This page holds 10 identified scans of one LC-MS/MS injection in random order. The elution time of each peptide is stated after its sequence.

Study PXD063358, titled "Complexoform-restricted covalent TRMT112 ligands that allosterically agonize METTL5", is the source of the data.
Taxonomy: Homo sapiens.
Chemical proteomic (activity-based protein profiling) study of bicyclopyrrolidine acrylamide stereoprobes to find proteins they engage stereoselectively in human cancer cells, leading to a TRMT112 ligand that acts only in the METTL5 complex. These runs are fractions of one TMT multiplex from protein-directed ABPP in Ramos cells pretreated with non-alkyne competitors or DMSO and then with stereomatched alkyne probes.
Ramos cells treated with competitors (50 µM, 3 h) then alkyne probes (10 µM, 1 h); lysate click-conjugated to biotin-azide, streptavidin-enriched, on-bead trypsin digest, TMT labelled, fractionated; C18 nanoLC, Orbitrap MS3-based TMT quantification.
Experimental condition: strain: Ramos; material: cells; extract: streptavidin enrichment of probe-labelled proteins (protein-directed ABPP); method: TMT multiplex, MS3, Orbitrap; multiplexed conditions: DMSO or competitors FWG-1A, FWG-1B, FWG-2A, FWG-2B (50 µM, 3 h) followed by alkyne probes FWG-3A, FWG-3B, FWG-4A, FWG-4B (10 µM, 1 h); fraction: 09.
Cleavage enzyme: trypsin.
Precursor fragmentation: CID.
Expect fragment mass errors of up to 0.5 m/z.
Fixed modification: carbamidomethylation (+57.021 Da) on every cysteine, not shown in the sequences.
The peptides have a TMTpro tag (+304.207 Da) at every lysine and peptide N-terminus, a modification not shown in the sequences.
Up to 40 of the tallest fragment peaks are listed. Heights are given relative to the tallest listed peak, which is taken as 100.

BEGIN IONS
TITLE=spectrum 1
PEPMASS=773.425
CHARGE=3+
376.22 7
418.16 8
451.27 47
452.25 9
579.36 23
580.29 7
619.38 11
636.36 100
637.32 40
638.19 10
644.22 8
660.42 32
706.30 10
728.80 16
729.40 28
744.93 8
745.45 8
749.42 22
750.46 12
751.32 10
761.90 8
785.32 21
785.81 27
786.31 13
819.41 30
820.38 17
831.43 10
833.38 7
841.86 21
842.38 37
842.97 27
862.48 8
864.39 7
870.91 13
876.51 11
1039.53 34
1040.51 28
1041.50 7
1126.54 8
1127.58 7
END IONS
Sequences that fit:
#1 ACGLLGYSSQDLIGQK - 99%
Fragment matches: b1 (376.22), y1 (451.27), y1 M+1 (452.25), y2 (579.36), y2 M+1 (580.29), y3-NH3 (619.38), y3 (636.36), y3 M+1 (637.32), b4 (706.30), b11^2+ (728.80), y4 (749.42), b12^2+ (785.81), b5 (819.41), b5 M+1 (820.38), b13^2+ (842.38), y5 (862.48), b14^2+ (870.91), b6 (876.51), b7 (1039.53), b7 M+1 (1040.51), b8 (1126.54), b8 M+1 (1127.58)
Recorded at 95.1 min

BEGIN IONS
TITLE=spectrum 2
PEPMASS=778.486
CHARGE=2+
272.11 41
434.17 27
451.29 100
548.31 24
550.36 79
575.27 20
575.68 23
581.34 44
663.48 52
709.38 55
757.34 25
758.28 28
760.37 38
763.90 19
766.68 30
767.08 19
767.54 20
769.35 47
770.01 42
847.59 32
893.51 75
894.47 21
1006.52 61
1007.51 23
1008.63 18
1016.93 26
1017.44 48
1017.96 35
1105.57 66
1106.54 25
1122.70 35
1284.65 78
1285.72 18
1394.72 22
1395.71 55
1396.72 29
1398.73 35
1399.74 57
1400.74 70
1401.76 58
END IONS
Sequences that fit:
#1 EFQALIVK - 99%
Fragment matches: b1 (434.17), y1 (451.29), y2 (550.36), b2 (581.34), y3 (663.48), b3 (709.38), p-H2O^2+ (769.35), y5 (847.59), b5 (893.51), b5 M+1 (894.47), b6 (1006.52), b6 M+1 (1007.51), b7 (1105.57), b7 M+1 (1106.54), y7 (1122.70)
Recorded at 88.3 min

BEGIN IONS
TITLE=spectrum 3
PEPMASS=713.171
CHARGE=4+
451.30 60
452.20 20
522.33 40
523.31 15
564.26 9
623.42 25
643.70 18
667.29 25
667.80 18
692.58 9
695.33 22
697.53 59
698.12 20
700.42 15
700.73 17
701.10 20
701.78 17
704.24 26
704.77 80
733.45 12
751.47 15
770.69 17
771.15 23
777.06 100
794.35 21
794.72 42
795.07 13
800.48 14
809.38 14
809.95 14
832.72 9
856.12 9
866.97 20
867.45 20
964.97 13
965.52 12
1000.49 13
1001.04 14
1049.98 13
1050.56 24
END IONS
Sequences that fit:
#1 LPWEQNLKDPVAVQTAK - 99%
Fragment matches: y1 (451.30), y1 M+1 (452.20), y2 (522.33), y2 M+1 (523.31), y3 (623.42), y4-H2O (733.45), y4 (751.47), b8-H2O^2+ (800.48), b8^2+ (809.95), b9^2+ (867.45), b11^2+ (964.97), b12^2+ (1001.04), b13^2+ (1050.56)
Recorded at 94.9 min

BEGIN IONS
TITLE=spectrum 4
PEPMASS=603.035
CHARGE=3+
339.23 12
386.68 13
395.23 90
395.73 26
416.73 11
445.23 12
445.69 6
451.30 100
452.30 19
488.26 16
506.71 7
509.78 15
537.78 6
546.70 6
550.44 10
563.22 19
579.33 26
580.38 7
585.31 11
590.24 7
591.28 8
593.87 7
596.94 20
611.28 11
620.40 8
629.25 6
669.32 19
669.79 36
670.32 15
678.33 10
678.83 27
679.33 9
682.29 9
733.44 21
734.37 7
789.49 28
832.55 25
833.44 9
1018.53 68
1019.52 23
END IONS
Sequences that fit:
#1 AFPIVGEPLQK - 99%
Fragment matches: y4^2+ (395.23), b5^2+ (416.73), b6^2+ (445.23), y1 (451.30), y1 M+1 (452.30), y6^2+ (488.26), b7^2+ (509.78), y7^2+ (537.78), y2 (579.33), y2 M+1 (580.38), y8-H2O^2+ (585.31), b3 (620.40), b10-H2O^2+ (669.79), b10^2+ (678.83), b4 (733.44), b4 M+1 (734.37), y4 (789.49), b5 (832.55), b5 M+1 (833.44), b7 (1018.53), b7 M+1 (1019.52)
Recorded at 96.0 min

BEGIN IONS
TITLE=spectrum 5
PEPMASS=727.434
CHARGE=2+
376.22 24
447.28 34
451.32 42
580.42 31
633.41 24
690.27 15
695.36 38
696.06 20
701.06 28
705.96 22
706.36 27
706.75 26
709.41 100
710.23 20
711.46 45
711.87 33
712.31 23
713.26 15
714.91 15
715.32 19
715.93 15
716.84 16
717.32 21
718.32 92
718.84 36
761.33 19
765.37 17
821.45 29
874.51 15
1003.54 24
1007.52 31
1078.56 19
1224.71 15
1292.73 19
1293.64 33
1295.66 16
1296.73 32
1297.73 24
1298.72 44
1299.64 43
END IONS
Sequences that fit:
#1 AAWGALEK - 99%
Fragment matches: b1 (376.22), b2 (447.28), y1 (451.32), y2 (580.42), b3 (633.41), b4 (690.27), p-H2O^2+ (718.32), b5 (761.33), y5 (821.45), b6 (874.51), b7 (1003.54), y6 (1007.52), y7 (1078.56)
Recorded at 66.1 min

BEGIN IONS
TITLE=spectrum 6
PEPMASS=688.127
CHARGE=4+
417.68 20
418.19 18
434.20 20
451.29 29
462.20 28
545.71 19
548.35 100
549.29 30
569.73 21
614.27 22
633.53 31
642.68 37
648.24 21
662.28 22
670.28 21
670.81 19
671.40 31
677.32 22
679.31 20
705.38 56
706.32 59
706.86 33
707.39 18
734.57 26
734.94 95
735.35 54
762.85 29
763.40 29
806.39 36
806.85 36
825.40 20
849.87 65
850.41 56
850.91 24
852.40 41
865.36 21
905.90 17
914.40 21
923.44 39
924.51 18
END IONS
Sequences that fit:
#1 ELGTFAQSSIALHHQYNPK - 99%
Fragment matches: b1 (434.20), y1 (451.29), y6^2+ (545.71), y2 (548.35), y2 M+1 (549.29), y7^2+ (614.27), y14^3+ (633.53), y3 (662.28), b10^2+ (670.28), y8^2+ (670.81), a4 (677.32), b4 or b11^2+ (705.38), y9^2+ (706.32), b17^3+ or y17^3+ (734.94), y10^2+ (762.85), y11^2+ (806.85), y4 (825.40), y12^2+ (849.87), b5 (852.40), y13^2+ (914.40), b6 (923.44), b6 M+1 (924.51)
Recorded at 61.8 min

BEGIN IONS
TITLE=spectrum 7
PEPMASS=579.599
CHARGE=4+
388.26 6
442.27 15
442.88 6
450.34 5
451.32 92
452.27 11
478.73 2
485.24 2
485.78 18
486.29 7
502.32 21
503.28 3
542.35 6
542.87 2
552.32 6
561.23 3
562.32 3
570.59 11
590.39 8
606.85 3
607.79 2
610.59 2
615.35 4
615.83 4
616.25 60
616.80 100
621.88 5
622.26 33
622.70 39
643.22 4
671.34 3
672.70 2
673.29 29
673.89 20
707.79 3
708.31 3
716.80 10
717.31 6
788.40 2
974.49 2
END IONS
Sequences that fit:
#1 TLAPTWEELSKK - 99%
Fragment matches: y2^2+ or y6-H2O^3+ (442.27), y1 (451.32), y1 M+1 (452.27), y3^2+ (485.78), b2-NH3 (502.32), b2-NH3 M+1 (503.28), b7^2+ (552.32), b3 (590.39), b8^2+ (616.80), y6^2+ (671.34), b9^2+ (673.29), b10^2+ (716.80), b5 (788.40), b6 (974.49)
Recorded at 80.8 min

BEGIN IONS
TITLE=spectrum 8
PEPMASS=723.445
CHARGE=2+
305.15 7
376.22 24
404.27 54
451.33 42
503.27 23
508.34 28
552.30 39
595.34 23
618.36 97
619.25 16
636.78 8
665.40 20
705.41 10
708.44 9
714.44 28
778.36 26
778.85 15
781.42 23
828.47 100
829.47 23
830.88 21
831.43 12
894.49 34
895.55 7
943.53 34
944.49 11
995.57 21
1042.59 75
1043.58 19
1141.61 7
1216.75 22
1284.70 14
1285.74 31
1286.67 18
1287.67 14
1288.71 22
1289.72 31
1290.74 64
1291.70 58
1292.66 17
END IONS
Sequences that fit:
#1 VVDYLTK - 99%
Fragment matches: a1 (376.22), b1 (404.27), y1 (451.33), b2 (503.27), y2 (552.30), b3 (618.36), b3 M+1 (619.25), y3 (665.40), p-H2O^2+ (714.44), b4 (781.42), y4 (828.47), y4 M+1 (829.47), b5 (894.49), b5 M+1 (895.55), y5 (943.53), y5 M+1 (944.49), b6 (995.57), y6 (1042.59), y6 M+1 (1043.58)
Recorded at 75.4 min

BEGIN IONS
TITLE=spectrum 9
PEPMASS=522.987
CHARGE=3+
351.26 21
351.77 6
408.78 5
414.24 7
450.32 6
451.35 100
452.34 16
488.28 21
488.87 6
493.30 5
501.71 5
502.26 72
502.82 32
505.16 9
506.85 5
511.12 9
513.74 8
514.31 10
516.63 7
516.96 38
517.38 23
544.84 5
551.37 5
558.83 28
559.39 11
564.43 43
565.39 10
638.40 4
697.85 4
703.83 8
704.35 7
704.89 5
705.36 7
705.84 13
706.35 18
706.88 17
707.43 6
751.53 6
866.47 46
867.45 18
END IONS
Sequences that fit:
#1 FVSLDHIK - 99%
Fragment matches: y3^2+ (351.26), y4^2+ (408.78), y1 (451.35), b6^2+ (502.26), p-H2O^3+ (516.96), b2 (551.37), b7^2+ or y7^2+ (558.83), y2 (564.43), y2 M+1 (565.39), b3 (638.40), b4 (751.53), b5 (866.47), b5 M+1 (867.45)
Recorded at 66.4 min

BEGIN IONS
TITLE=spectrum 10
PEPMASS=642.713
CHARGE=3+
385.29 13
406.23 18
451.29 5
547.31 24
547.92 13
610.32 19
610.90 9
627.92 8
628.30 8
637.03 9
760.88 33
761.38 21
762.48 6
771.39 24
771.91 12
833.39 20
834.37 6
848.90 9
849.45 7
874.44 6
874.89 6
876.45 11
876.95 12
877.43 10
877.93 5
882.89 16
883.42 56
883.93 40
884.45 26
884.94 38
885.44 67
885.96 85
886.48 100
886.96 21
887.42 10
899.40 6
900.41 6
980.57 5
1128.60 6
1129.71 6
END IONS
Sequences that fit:
#1 TPSNELYKPLR - 99%
Fragment matches: y3 (385.29), b1 (406.23), y6^2+ (547.31), p-H2O^3+ (637.03), y10^2+ (760.88), b8^2+ (771.39), b5 (833.39), b5 M+1 (834.37), b10^2+ (876.95), y5 (980.57)
Recorded at 44.2 min